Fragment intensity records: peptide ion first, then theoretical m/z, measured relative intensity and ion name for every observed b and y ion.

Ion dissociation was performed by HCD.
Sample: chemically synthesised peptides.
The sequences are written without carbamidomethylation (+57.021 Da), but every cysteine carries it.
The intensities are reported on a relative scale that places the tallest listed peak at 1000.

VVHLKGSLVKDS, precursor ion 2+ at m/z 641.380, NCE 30
mass=106.050, height=177 y1
mass=199.144, height=94 b2
mass=221.077, height=51 y2
mass=336.203, height=670 b3
mass=349.172, height=643 y3
mass=417.763, height=46 b8++
mass=448.240, height=101 y4
mass=449.287, height=296 b4
mass=467.298, height=56 b9++
mass=531.345, height=323 b10++
mass=542.311, height=1000 y10++
mass=561.324, height=23 y5
mass=577.382, height=72 b5
mass=588.859, height=722 b11++
mass=591.846, height=179 y11++
mass=705.378, height=200 y7
mass=721.436, height=32 b7
mass=833.473, height=254 y8
mass=834.520, height=203 b8
mass=933.588, height=510 b9
mass=946.557, height=218 y9
mass=1083.616, height=129 y10

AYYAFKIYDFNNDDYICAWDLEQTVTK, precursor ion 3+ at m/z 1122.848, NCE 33
mass=147.113, height=340 y1
mass=235.108, height=570 b2
mass=248.160, height=625 y2
mass=347.229, height=198 y3
mass=398.171, height=895 b3
mass=448.277, height=564 y4
mass=469.208, height=607 b4
mass=576.335, height=445 y5
mass=616.277, height=373 b5
mass=705.378, height=521 y6
mass=818.462, height=472 y7
mass=857.456, height=695 b7
mass=933.489, height=837 y8
mass=1020.519, height=335 b8
mass=1119.568, height=769 y9
mass=1135.546, height=243 b9
mass=1190.605, height=525 y10
mass=1350.636, height=1000 y11
mass=1463.720, height=261 y12

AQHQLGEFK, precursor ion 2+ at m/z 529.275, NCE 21
mass=147.113, height=87 y1
mass=200.103, height=299 b2
mass=294.181, height=344 y2
mass=337.162, height=160 b3
mass=423.224, height=28 y3
mass=429.727, height=1000 y7++
mass=456.222, height=54 b8++
mass=465.220, height=86 b4
mass=480.245, height=113 y4
mass=493.756, height=49 y8++
mass=578.305, height=104 b5
mass=593.329, height=116 y5
mass=635.326, height=24 b6
mass=721.388, height=196 y6
mass=764.369, height=293 b7
mass=858.447, height=610 y7
mass=911.437, height=98 b8